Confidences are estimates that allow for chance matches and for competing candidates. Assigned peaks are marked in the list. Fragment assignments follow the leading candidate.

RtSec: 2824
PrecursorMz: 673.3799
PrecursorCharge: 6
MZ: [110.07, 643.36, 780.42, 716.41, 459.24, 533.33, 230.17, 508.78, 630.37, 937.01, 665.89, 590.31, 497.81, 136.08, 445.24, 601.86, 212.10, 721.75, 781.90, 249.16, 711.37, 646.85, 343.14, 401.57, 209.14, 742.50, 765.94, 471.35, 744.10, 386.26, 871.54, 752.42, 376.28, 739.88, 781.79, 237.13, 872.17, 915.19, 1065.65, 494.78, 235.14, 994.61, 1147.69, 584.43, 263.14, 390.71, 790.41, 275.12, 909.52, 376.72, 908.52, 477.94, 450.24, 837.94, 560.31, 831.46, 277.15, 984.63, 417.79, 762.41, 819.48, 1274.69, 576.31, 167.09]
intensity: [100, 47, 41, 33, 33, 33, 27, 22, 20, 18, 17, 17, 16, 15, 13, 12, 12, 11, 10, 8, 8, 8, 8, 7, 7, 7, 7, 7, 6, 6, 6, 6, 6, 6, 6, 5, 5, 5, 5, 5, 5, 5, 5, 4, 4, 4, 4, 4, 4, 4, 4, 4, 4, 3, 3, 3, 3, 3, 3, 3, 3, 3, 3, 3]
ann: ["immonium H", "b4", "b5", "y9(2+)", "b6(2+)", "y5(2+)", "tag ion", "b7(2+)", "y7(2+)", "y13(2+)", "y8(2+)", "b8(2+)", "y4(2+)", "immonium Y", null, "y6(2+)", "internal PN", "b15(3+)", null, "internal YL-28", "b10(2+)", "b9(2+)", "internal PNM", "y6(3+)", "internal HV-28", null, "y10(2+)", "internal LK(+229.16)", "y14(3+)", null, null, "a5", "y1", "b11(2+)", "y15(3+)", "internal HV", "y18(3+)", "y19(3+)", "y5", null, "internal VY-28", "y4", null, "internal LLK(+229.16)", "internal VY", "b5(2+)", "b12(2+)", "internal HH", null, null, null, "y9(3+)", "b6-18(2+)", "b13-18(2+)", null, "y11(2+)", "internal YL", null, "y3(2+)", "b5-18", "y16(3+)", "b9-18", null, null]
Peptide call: (+229.16)-ALNDHHVYLEGTLLK(+229.16)PNMVTAGHAC(+57.02)TK(+229.16)K(+229.16)
Confidence in the match: near certain, 99%
Close rivals: none close
Mods: a TMT 6/10/11-plex tag on the N-terminus, a TMT 6/10/11-plex tag on K15, carbamidomethylation on C25, a TMT 6/10/11-plex tag on K27 and a TMT 6/10/11-plex tag on K28; Elemental formula: C168[13C]16H300N44[15N]4O48S2; Mass error: -0.3 ppm; Bonds covered: 22 of 27; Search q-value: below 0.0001; Source protein: Fructose-bisphosphate aldolase B (Aldob, Q91Y97); Location: 216-243; Taxon: Mus musculus; Observed mass: 4034.236 Da

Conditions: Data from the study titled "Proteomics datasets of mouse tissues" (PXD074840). The sample under study is from Mus musculus. Experimental condition: strain: C57BL/6N; sex: male and female mixed in TMT set. Digestion protease: trypsin. Setup: Orbitrap Exploris 240, HCD.